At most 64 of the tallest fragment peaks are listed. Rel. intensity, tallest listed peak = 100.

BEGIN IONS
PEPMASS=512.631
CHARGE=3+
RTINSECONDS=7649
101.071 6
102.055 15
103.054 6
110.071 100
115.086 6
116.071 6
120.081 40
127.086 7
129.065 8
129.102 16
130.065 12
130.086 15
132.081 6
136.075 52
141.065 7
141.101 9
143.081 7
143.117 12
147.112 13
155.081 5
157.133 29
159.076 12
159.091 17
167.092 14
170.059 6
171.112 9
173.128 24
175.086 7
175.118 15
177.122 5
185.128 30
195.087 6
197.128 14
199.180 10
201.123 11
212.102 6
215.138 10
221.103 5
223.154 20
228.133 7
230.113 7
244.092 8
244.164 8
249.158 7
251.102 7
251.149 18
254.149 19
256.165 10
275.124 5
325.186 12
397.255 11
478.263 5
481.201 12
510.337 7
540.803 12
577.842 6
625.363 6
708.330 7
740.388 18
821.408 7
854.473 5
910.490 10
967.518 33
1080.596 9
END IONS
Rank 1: LAASILGGLDDIHIK [0.99]
Elemental formula: C69H118N18O21
Calculated monoisotopic mass: 1534.8719 Da
Matched intensity: 43%
Bonds covered: 10 of 14
Source protein: rRNA 2'-O-methyltransferase fibrillarin (bma-fib-1, A0A0K0IZC8)
Residues: 172-186
Taxon: Brugia malayi
Measured neutral mass: 1534.871 Da
Residues the ladder does not order: L1-A2, S4-I5, G8-L9, H13-I14
Fragment assignments:
110.071  imm H
129.102  y1-18
130.086  y1-17
147.112  y1
157.133  a2
185.128  b2
212.102  internal AAS-18
228.133  internal LGG
230.113  internal AAS
256.165  b3
325.186  b4-18
397.255  y3
481.201  internal DDIH
510.337  y4
540.803  y10^2
625.363  y5
740.388  y6
910.490  y8
967.518  y9
1080.596  y10

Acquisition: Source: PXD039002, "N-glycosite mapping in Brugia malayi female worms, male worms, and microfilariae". The analysed material came from Brugia malayi. Conditions of this sample: material: microfilariae; time: microfilariae; treatment: PNGase F deglycosylation in 18O water; extract: total tryptic peptides (no enrichment). The enzyme used for digestion was trypsin. Recorded with HCD fragmentation (instrument: Q Exactive).